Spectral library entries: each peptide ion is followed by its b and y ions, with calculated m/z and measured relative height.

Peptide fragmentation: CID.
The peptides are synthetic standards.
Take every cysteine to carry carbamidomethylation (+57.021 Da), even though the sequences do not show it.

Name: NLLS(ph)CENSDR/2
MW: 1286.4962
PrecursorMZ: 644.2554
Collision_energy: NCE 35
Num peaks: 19
228.134 23 b2
290.146 10 y2
310.635 3 y5++
341.218 45 b3
377.178 13 y3
390.651 3 y6++
474.150 2 y7++
491.221 24 y4
508.217 8 b4
530.692 33 y8++
587.234 100 y9++
620.263 21 y5
780.294 19 y6
797.290 10 b6
911.333 5 b7
947.292 91 y7
998.365 6 b8
1060.376 45 y8
1113.392 10 b9

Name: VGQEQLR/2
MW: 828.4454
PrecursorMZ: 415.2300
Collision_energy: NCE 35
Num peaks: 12
157.097 12 b2
175.119 30 y1
273.156 1 y4++
285.156 26 b3
288.203 32 y2
337.185 100 y5++
365.696 20 y6++
542.257 8 b5
545.304 89 y4
655.341 12 b6
673.363 34 y5
730.384 69 y6

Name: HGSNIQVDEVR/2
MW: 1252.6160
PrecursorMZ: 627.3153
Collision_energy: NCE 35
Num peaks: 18
195.088 28 b2
274.187 57 y2
282.120 6 b3
396.163 9 b4
403.230 51 y3
509.247 23 b5
518.257 23 y4
617.325 21 y5
637.305 9 b6
736.374 17 b7
745.384 62 y6
851.401 53 b8
858.468 23 y7
972.511 32 y8
980.443 62 b9
1059.543 85 y9
1079.512 13 b10
1116.564 100 y10

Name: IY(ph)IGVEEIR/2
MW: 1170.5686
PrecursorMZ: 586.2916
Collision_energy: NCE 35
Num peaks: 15
175.119 1 y1
288.203 11 y2
357.121 80 b2
417.246 7 y3
470.205 28 b3
527.227 8 b4
546.288 26 y4
626.295 8 b5
645.357 8 y5
702.378 61 y6
755.338 3 b6
815.462 100 y7
884.380 6 b7
997.464 3 b8
1058.492 9 y8

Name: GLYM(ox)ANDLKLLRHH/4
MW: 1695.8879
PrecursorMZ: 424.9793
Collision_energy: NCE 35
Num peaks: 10
171.113 3 b2
306.199 2 y7+++
382.556 24 y9+++
406.235 4 y10+++
455.247 9 y11+++
458.796 2 y7++
509.601 100 y12+++
514.613 1 b13+++
552.249 1 b5
608.849 1 y10++

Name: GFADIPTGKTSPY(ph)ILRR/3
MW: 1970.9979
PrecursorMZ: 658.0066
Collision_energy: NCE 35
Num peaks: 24
205.097 4 b2
276.134 3 b3
391.161 13 b4
444.304 1 y3
449.239 5 y6++
492.755 1 y7++
504.245 19 b5
543.279 3 y8++
557.388 2 y4
601.298 2 b6
607.326 2 y9++
635.837 6 y10++
686.361 23 y11++
708.316 2 b13++
734.887 100 y12++
791.429 30 y13++
800.418 5 y5
848.943 30 y14++
884.461 41 y15++
897.471 2 y6
899.450 6 b16++
984.503 3 y7
1075.542 1 b11
1085.550 1 y8

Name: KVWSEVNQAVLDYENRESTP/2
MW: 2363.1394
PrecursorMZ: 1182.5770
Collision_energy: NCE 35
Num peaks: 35
414.250 2 b3
589.294 3 y5
612.281 2 y10++
630.325 3 b5
685.359 1 b12++
703.337 14 y6
729.393 8 b6
761.363 2 y13++
832.380 10 y7
843.436 6 b7
966.484 9 b16++
971.495 10 b8
975.956 2 y17++
995.443 66 y8
1031.005 26 b17++
1042.532 18 b9
1068.995 5 y18++
1074.521 22 b18++
1110.470 48 y9
1118.529 6 y19++
1125.045 100 b19++
1141.600 32 b10
1223.554 42 y10
1254.684 18 b11
1322.622 24 y11
1369.711 47 b12
1393.659 22 y12
1521.718 8 y13
1532.774 6 b13
1635.761 22 y14
1661.817 7 b14
1734.829 12 y15
1775.860 2 b15
1863.872 4 y16
1950.904 6 y17

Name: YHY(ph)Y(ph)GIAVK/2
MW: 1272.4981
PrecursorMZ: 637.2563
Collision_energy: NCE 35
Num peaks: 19
244.166 1 y5++
246.181 11 y2
301.130 41 b2
317.218 16 y3
430.302 4 y4
479.151 2 b6++
487.324 5 y5
514.669 6 b7++
544.159 10 b3
555.725 82 y8++
564.204 3 b8++
730.354 13 y6
787.189 5 b4
844.210 7 b5
957.294 27 b6
973.383 100 y7
1028.331 48 b7
1110.442 2 y8
1127.400 55 b8

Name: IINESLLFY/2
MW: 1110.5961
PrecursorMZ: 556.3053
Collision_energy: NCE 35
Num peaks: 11
182.081 39 y1
227.175 4 b2
329.150 61 y2
442.234 35 y3
470.261 6 b4
642.350 8 y5
670.377 42 b6
771.392 4 y6
783.461 55 b7
885.435 6 y7
930.529 100 b8

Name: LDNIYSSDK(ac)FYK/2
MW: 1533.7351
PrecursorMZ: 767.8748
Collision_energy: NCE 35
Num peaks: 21
229.118 2 b2
310.176 4 y2
343.161 12 b3
456.245 14 b4
457.245 8 y3
619.309 15 b5
627.350 5 y4
653.819 6 y10++
706.341 5 b6
711.333 1 y11++
742.377 8 y5
793.373 1 b7
829.409 20 y6
908.400 2 b8
916.441 56 y7
1078.505 4 b9
1079.504 100 y8
1192.589 6 y9
1225.573 5 b10
1306.631 3 y10
1388.637 5 b11

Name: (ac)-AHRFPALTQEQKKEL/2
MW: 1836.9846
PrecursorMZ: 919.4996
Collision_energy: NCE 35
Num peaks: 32
389.239 13 y3
407.215 17 b3
418.232 2 b7++
468.756 1 b8++
517.334 8 y4
532.785 2 b9++
554.283 17 b4
597.307 9 b10++
642.862 1 y11++
645.393 3 y5
651.336 2 b5
661.336 15 b11++
716.396 4 y12++
722.373 14 b6
725.383 29 b12++
774.436 4 y6
789.431 100 b13++
794.446 5 y13++
835.457 33 b7
853.952 74 b14++
862.976 37 y14++
902.494 14 y7
936.505 5 b8
1003.542 11 y8
1064.564 14 b9
1116.626 4 y9
1187.663 1 y10
1193.606 34 b10
1284.716 10 y11
1321.665 20 b11
1431.784 7 y12
1449.760 20 b12

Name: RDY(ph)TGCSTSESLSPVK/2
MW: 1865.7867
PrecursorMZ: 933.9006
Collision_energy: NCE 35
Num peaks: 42
272.135 10 b2
343.234 100 y3
423.732 1 y8++
430.266 76 y4
474.256 5 y9++
511.176 5 b8++
515.165 14 b3
543.350 16 y5
554.692 4 b9++
597.787 13 y11++
616.213 20 b4
619.213 9 b10++
626.298 2 y12++
630.382 92 y6
662.729 9 b11++
673.234 25 b5
676.822 6 y13++
719.271 8 b12++
759.425 24 y7
762.787 13 b13++
798.337 7 y14++
811.314 25 b14++
833.265 62 b6
846.457 56 y8
855.850 3 y15++
860.848 25 b15++
920.297 14 b7
947.504 22 y9
1021.344 13 b8
1034.536 32 y10
1108.376 3 b9
1194.567 13 y11
1237.419 85 b10
1251.589 22 y12
1324.451 16 b11
1352.636 14 y13
1437.535 36 b12
1524.567 45 b13
1595.666 27 y14
1621.620 2 b14
1710.693 6 y15
1720.688 54 b15

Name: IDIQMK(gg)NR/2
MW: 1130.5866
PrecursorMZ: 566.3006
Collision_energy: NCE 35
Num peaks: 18
175.119 4 y1
229.118 12 b2
289.162 23 y2
342.202 13 b3
395.703 14 y5++
422.223 2 b6++
452.245 100 y6++
470.261 16 b4
479.245 3 b7++
509.759 50 y7++
531.300 65 y3
601.301 15 b5
662.340 91 y4
790.399 64 y5
843.439 15 b6
903.483 14 y6
957.482 5 b7
1018.510 5 y7

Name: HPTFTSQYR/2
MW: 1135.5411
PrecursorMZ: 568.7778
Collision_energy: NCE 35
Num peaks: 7
235.119 100 b2
500.248 92 y8++
553.273 3 y4
654.321 6 y5
801.389 21 y6
902.437 66 y7
999.489 19 y8